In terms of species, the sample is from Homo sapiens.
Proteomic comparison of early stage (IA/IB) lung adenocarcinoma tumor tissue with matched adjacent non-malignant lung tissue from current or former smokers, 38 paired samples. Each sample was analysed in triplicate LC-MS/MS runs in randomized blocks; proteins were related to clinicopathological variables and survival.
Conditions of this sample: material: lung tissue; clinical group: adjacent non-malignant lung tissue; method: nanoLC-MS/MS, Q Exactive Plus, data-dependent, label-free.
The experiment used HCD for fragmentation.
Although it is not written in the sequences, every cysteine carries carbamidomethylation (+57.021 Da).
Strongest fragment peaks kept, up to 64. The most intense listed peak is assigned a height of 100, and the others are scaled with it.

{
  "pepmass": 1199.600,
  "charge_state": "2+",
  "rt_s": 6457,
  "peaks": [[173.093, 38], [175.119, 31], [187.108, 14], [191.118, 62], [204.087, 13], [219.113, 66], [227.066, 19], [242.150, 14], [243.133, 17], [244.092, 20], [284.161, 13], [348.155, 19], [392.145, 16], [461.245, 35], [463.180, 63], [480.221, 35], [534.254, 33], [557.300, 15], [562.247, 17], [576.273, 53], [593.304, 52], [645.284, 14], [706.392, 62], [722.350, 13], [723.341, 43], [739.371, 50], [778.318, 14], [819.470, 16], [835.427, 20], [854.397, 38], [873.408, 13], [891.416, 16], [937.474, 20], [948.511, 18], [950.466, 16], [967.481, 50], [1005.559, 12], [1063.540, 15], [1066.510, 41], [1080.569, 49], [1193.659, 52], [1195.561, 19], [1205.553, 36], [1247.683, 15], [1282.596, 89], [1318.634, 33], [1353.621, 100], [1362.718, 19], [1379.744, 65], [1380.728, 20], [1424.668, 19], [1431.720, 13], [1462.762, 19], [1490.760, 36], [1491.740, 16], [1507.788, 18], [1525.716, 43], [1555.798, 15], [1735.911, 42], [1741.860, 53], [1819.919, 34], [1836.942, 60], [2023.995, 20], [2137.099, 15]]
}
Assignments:
- 739.371: y6
- 854.397: y7 +D
- 967.481: y8 +L
- 1080.569: y9 +I
- 1193.659: y10 +L
- 1379.744: y11 +W
- 1507.788: y12 +Q
- 1735.911: y14 +DL
- 1836.942: y15 +T
- 219.113: b2 +AF
- 348.155: b3 +E
- 463.180: b4 +N(+0.98)
- 562.247: b5 +V
- 778.318: b7 +TD
- 891.416: b8 +L
- 1205.553: b10 +QW
- 1318.634: b11 +L
- 1431.720: b12 +I
- 2023.995: b17
- 2137.099: b18 +L
- 244.092: y2-H2O
- 722.350: y6-NH3
- 950.466: y8-NH3
- 1063.540: y9-NH3
- 1362.718: y11-NH3
- 1490.760: y12-NH3
- 1819.919: y15-NH3
- 645.284: b6-H2O
- 873.408: b8-H2O
- 191.118: a2
- 534.254: a5
- 242.150: internal-LQ
- 243.133: internal-LE
- 392.145: internal-FEN(+0.98)
- 480.221: internal-LDHN
Sequence: AFEN(+0.98)VTDLQWLILDHNLLEN
Confidence in the match: 99%
Elemental formula: C109H164N26O35 | Theoretical neutral mass: 2397.1852 Da | Intensity explained: 54% | Observed mass: 2397.185 Da | Order taken from the database: A1-F2, H15-L17, E19-N20